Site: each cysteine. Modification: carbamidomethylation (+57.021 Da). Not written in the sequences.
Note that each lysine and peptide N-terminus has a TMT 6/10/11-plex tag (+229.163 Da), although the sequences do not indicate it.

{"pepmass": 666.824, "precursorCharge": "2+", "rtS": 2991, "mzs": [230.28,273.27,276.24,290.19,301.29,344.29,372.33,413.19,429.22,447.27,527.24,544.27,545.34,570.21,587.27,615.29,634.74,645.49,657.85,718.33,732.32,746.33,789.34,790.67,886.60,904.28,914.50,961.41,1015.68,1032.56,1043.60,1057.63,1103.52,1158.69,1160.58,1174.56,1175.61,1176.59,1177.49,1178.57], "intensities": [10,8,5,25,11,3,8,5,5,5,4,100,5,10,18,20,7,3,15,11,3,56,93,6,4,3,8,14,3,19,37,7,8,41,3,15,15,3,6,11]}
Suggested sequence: AAGDAMPAEDR (99%)
Mods: only the fixed ones
Monoisotopic mass: 1331.6343 Da
Cleavages seen: 9 of 10
From protein: Uncharacterized protein (PAPYR_6916, A0ABQ8ULB2)
Taxon: Paratrimastix pyriformis
Observed mass: 1331.633 Da
Stretches of unproven order: P7-A8
Marked peaks: a(1) (273.27), y(2) (290.19), b(1) (301.29), a(2) (344.29), b(2) (372.33), b(3) (429.22), b(4)-NH3 (527.24), b(4) (544.27), b(4)+i (545.34), y(5)-NH3 (570.21), y(5) (587.27), b(5) (615.29), parent-H2O(2+) (657.85), y(6) (718.33), b(6) (746.33), y(7) (789.34), y(8) (904.28), b(8) (914.50), y(9) (961.41), y(10) (1032.56), b(9) (1043.60), b(10) (1158.69)

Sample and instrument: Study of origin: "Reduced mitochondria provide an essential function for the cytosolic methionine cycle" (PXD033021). Species sampled: Paratrimastix pyriformis. Sample details: material: cells; tmt channels: differential centrifugation subcellular fractions (LOPIT). enzyme=trypsin. Acquired on Orbitrap Fusion with CID. Fragments were measured at unit resolution, so match them within 0.5 m/z.